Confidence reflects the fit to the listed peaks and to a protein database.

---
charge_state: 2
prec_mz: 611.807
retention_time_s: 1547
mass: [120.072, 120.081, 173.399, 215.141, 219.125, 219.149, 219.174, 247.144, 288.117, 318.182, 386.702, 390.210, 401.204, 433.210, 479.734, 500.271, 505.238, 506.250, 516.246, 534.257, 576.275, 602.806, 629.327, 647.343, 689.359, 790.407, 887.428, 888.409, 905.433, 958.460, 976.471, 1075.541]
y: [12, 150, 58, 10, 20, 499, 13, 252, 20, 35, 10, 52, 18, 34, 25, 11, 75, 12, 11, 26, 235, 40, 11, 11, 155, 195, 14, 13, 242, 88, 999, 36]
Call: FVADTLADNTR
ID confidence: confident, 99%
PTMs: none
Matched intensity: 96%
Backbone bonds with an ion: 8 of 10
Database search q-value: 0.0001
Residues whose order the peaks leave open: N9-R11
Labelled peaks: 120.081: imm F; 215.141: internal-TL; 219.149: a2; 247.144: b2; 288.117: internal-ADT; 318.182: b3; 386.702: y7-H2O^2+; 390.210: y3; 401.204: internal-ADTL; 433.210: b4; 479.734: y9-H2O^2+; 505.238: y4; 516.246: b5-H2O; 534.257: b5; 576.275: y5; 602.806: prec-H2O^2+; 629.327: b6-H2O; 647.343: b6; 689.359: y6; 790.407: y7; 887.428: y8-H2O; 888.409: y8-NH3; 905.433: y8; 958.460: y9-H2O; 976.471: y9; 1075.541: y10

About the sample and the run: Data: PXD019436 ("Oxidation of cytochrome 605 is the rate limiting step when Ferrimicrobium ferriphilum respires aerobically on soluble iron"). Sample from Ferrimicrobium acidiphilum DSM 19497. Sample conditions: run type: fraction series; strain: DSM 19497; material: cells; fraction: basic reverse phase fraction 08. Protein cleavage by trypsin. The peptide ions were fragmented by HCD; the mass spectrometer was Orbitrap Fusion.